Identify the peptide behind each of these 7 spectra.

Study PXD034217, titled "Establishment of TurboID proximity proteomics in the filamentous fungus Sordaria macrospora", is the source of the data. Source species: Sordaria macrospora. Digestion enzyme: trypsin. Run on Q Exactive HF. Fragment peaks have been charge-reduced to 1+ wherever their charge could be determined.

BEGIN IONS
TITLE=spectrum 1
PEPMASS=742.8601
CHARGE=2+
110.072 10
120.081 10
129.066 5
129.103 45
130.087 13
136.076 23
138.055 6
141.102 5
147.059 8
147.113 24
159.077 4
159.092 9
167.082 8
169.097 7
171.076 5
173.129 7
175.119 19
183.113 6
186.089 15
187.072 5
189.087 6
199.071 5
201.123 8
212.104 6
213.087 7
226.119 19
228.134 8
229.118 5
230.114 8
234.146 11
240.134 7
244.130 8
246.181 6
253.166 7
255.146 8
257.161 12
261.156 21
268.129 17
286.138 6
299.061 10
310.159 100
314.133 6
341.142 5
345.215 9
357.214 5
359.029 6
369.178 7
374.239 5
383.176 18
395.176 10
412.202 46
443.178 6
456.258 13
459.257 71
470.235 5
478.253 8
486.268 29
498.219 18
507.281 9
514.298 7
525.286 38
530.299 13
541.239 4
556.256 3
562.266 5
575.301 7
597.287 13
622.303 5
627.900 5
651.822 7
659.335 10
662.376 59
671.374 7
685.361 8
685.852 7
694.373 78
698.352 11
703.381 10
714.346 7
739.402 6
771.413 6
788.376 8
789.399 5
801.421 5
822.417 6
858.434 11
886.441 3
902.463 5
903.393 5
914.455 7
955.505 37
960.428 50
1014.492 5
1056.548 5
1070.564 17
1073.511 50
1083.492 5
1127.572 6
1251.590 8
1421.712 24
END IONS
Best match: GK(bio)LGDEEAPQSK (prob. 90%)
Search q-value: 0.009
Source protein: Metal resistance protein YCF1 (SMACR_01966, A0A8S8ZFP1)
Position in protein: 952-963
Precursor neutral mass: 1483.706 Da
Identified fragments: 459.26 is y4, 960.43 is y9, 1073.51 is y10, 412.20 is b2, 129.10 is y1-H2O, 525.29 is b3, 147.11 is y1, 130.09 is y1-NH3, 530.30 is y5, 234.15 is y2, 395.18 is b2-NH3, 659.34 is y6, 507.28 is b3-H2O, 788.38 is y7, 714.35 is y11^2, 286.14 is LGD internal, 562.27 is b9^2

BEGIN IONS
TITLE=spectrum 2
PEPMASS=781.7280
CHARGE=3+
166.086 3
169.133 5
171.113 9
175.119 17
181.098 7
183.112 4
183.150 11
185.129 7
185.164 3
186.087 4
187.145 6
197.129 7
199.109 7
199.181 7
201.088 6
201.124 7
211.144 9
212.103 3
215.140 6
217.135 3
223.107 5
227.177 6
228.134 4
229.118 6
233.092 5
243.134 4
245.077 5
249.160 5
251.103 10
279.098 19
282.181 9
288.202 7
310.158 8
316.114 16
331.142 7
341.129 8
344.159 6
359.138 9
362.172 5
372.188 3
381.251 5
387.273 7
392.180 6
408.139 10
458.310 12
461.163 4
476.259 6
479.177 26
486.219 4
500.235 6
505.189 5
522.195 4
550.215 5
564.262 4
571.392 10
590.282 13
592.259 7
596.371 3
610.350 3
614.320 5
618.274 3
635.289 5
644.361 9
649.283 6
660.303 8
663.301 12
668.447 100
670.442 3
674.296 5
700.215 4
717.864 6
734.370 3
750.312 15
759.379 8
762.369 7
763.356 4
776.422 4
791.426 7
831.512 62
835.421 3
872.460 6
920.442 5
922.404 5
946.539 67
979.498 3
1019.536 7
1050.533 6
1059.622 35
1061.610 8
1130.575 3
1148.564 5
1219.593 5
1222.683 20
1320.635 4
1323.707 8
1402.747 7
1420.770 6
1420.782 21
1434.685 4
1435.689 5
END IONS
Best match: YDEAIAVC(cam)PTYLDYPLAVLR at M+1 (prob. 99%)
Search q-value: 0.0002
Source protein: Tetratricopeptide repeat protein 1 (SMACR_03750, A0A8S8ZH66)
Position in protein: 66-85
Precursor neutral mass: 2342.162 Da (M+1 peak)
Identified fragments: 668.45 is y6, 946.54 is y8, 831.51 is y7, 1059.62 is y9, 479.18 is b4, 1420.78 is y12, 1222.68 is y10, 279.10 is b2, 175.12 is y1, 316.11 is DEA internal, 590.28 is PTYLD internal, 458.31 is y4, 663.30 is b6, 183.15 is PL-CO internal, 251.10 is a2, 571.39 is y5, 408.14 is b3, 359.14 is C(cam)PT internal, 171.11 is AV internal, 282.18 is PLA internal, 211.14 is PL internal, 341.13 is C(cam)PT-H2O internal, 288.20 is y2, 387.27 is y3, 185.13 is AI internal, 199.11 is PT internal, 331.14 is AVC(cam) internal, 181.10 is PT-H2O internal, 762.37 is b7, 592.26 is b5, 201.12 is LD-CO internal, 201.09 is EA internal, 344.16 is PTY-H2O internal, 229.12 is LD internal, 392.18 is YLD internal, 922.40 is b8, 245.08 is DE internal, 381.25 is PLAV internal, 362.17 is PTY internal, 461.16 is b4-H2O, 734.37 is a7

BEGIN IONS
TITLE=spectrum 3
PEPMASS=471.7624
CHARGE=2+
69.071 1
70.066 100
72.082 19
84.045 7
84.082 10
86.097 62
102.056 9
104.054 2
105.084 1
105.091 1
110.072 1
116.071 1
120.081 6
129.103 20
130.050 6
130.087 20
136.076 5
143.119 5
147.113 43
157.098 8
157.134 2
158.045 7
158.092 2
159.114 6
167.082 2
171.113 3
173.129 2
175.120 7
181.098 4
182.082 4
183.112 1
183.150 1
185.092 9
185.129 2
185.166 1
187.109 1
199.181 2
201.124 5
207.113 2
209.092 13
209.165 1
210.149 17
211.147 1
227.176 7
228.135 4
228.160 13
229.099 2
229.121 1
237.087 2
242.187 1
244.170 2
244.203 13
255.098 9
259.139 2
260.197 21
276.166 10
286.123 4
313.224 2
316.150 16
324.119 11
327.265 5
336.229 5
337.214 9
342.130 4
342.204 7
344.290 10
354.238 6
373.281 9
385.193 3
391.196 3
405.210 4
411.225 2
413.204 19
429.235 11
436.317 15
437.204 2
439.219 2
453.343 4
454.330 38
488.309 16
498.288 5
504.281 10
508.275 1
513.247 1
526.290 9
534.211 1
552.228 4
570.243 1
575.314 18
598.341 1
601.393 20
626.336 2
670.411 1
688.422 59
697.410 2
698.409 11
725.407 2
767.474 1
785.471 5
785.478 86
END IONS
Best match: (fo)-EPSLDIIK (prob. 90%)
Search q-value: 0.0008
Source protein: Biotin carboxylase (SMACR_09567, A0A8S8ZG96)
Position in protein: 1060-1067
Precursor neutral mass: 941.510 Da
Identified fragments: 70.07 is imm P, 785.48 is y7, 86.10 is imm L/I, 688.42 is y6, 147.11 is y1, 260.20 is y2, 130.09 is y1-NH3, 601.39 is y5, 129.10 is y1-H2O, 413.20 is PSLD internal, 488.31 is y4, 316.15 is SLD internal, 429.24 is SLDI internal, 324.12 is b3-H2O, 84.08 is imm K-NH3, 185.09 is PS internal, 102.06 is imm E, 255.10 is b2, 526.29 is PSLDI internal, 373.28 is y3, 157.10 is PS-CO internal, 84.05 is imm E-H2O, 158.05 is b1, 342.20 is LDI internal, 227.18 is II internal, 130.05 is a1, 201.12 is SL internal, 342.13 is b3, 552.23 is b5-H2O, 237.09 is b2-H2O, 167.08 is PS-H2O internal, 173.13 is SL-CO internal, 199.18 is II-CO internal, 437.20 is b4-H2O, 242.19 is y2-H2O, 570.24 is b5, 767.47 is y7-H2O, 183.11 is SL-H2O internal, 670.41 is y6-H2O

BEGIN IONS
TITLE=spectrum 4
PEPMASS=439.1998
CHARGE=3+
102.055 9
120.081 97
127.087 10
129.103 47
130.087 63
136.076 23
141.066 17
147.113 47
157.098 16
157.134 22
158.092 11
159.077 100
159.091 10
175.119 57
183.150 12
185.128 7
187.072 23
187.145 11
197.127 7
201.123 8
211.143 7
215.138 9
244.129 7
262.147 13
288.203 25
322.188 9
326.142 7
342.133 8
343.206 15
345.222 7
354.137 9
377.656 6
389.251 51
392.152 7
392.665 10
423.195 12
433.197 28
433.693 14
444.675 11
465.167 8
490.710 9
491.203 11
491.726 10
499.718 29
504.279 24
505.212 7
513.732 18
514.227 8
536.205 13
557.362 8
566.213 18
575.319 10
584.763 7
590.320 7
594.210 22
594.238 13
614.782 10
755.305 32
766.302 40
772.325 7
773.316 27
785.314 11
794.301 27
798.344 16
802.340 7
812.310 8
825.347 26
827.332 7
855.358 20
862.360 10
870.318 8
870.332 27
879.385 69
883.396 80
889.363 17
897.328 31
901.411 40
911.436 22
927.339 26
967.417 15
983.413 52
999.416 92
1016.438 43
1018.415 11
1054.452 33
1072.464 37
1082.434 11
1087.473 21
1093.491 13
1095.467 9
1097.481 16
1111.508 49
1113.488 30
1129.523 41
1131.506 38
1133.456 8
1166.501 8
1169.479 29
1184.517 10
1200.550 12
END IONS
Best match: SPLEEFADTLR and a calcium ion in place of two protons (+37.947 Da), position not fixed by the fragments (prob. 90%)
Source protein: Small ribosomal subunit protein uS5 (SMACR_07419, A0A8S8ZMB3)
Position in protein: 248-258
Precursor neutral mass: 1314.578 Da
Identified fragments: 120.08 is imm F, 175.12 is y1, 389.25 is y3, 1131.51 is y9, 1113.49 is y9-H2O, 433.20 is precursor-H2O^3, 794.30 is b7-H2O, 927.34 is b8, 288.20 is y2, 504.28 is y4, 594.21 is b5, 566.21 is a5, 889.36 is y7, 157.10 is a2, 1018.42 is y8, 158.09 is y1-NH3, 575.32 is y5, 614.78 is y10^2, 102.06 is imm E, 812.31 is b7, 244.13 is y4-NH3^2

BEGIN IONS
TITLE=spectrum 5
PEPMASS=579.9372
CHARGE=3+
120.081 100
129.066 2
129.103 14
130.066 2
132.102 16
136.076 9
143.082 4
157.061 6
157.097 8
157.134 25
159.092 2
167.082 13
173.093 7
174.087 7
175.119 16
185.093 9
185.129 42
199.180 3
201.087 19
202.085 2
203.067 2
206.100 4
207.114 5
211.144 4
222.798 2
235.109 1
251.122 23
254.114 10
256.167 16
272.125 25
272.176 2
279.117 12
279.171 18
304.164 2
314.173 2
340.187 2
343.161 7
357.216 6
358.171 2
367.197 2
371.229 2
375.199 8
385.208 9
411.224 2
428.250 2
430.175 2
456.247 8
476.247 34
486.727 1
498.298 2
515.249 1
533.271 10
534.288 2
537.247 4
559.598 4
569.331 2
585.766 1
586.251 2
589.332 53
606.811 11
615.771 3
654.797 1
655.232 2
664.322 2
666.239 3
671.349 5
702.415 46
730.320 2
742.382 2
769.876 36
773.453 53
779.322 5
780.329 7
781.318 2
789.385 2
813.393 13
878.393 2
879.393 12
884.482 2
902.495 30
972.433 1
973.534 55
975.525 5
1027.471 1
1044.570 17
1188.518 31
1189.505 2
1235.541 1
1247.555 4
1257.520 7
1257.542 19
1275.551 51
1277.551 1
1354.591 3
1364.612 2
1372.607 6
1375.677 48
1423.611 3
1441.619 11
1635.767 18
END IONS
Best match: KIEYHADDTDSPSFL (prob. 99%)
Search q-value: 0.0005
Source protein: Biotin carboxylase (SMACR_09567, A0A8S8ZG96)
Position in protein: 1111-1125
Precursor neutral mass: 1736.790 Da
Identified fragments: 120.08 is imm F, 1275.55 is b11, 1188.52 is b10, 272.13 is SPS internal, 1257.54 is b11-H2O, 279.17 is y2, 132.10 is y1, 1441.62 is b13-H2O, 254.11 is SPS-H2O internal, 136.08 is imm Y, 1372.61 is b12, 671.35 is b5, 537.25 is b9^2, 1247.56 is a11, 1354.59 is b12-H2O, 730.32 is b13^2, 534.29 is b4, 586.25 is b10-NH3^2, 371.23 is b3, 742.38 is b6, 430.18 is EYH internal, 585.77 is b10-H2O^2, 972.43 is b8, 486.73 is b8^2

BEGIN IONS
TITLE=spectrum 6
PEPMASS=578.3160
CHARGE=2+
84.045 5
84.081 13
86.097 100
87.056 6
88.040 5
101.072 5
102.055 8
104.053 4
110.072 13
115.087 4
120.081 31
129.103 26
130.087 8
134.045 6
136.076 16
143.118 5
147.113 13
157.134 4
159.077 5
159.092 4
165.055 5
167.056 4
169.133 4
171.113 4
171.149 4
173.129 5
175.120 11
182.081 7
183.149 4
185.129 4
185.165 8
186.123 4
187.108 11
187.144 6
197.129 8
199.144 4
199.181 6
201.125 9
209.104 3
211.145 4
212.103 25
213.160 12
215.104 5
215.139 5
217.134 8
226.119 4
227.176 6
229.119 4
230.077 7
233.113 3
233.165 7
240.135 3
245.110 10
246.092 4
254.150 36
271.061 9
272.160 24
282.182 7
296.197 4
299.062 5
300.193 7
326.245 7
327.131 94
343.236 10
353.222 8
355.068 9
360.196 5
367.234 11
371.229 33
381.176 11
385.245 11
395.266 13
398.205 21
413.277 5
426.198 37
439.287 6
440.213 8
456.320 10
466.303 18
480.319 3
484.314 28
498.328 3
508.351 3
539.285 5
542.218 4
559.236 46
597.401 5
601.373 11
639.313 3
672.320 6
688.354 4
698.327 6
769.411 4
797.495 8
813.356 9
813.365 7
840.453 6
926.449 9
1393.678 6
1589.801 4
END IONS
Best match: ASLVLIPNDVD (prob. 99%)
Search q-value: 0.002
Source protein: 60S ribosomal protein L8 (SMACR_03419, A0A8S8ZCL8)
Position in protein: 151-161
Precursor neutral mass: 1154.617 Da
Identified fragments: 86.10 is imm L/I, 327.13 is PND internal, 559.24 is y5, 426.20 is PNDV internal, 254.15 is b3-H2O, 371.23 is b4, 484.31 is b5, 272.16 is b3, 466.30 is b5-H2O, 456.32 is a5, 343.24 is a4, 440.21 is IPND internal, 353.22 is b4-H2O, 326.25 is LVL internal, 300.19 is SLV internal, 282.18 is SLV-H2O internal, 87.06 is imm N, 672.32 is y6, 134.05 is y1, 413.28 is SLVL internal, 159.08 is b2, 88.04 is imm D, 597.40 is b6, 215.10 is y2-H2O, 233.11 is y2

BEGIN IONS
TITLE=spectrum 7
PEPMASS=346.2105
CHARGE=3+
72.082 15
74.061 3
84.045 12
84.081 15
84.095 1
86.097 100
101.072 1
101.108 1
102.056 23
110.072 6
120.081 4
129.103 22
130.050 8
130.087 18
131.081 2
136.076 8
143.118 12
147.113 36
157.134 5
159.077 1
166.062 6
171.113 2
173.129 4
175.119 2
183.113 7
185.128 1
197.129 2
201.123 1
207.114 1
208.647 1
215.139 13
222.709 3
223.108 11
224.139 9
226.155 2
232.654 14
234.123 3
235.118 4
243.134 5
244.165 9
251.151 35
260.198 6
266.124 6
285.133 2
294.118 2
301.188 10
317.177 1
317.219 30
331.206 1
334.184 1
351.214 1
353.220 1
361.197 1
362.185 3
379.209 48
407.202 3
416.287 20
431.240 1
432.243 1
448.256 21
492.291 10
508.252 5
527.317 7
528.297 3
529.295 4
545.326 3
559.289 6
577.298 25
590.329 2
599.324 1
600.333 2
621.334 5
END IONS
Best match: IHQLEVGIK (prob. 99%)
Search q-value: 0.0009
Source protein: Pyruvate carboxylase (SMACR_05967, A0A8S8ZUM7)
Position in protein: 656-664
Precursor neutral mass: 1035.610 Da
Identified fragments: 86.10 is imm L/I, 379.21 is b3, 147.11 is y1, 251.15 is b2, 317.22 is y3, 102.06 is imm E, 129.10 is y1-H2O, 416.29 is y4, 130.09 is y1-NH3, 72.08 is imm V, 84.08 is imm K-NH3, 215.14 is LE-CO internal, 143.12 is GI-CO internal, 84.05 is imm E-H2O, 492.29 is b4, 527.32 is y5-H2O, 110.07 is imm H, 266.12 is HQ internal, 260.20 is y2, 243.13 is LE internal, 621.33 is b5, 508.25 is HQLE internal, 362.19 is b3-NH3, 74.06 is y1^2, 545.33 is y5, 171.11 is GI internal, 351.21 is a3, 208.65 is y4^2, 101.07 is imm Q, 361.20 is b3-H2O, 101.11 is imm K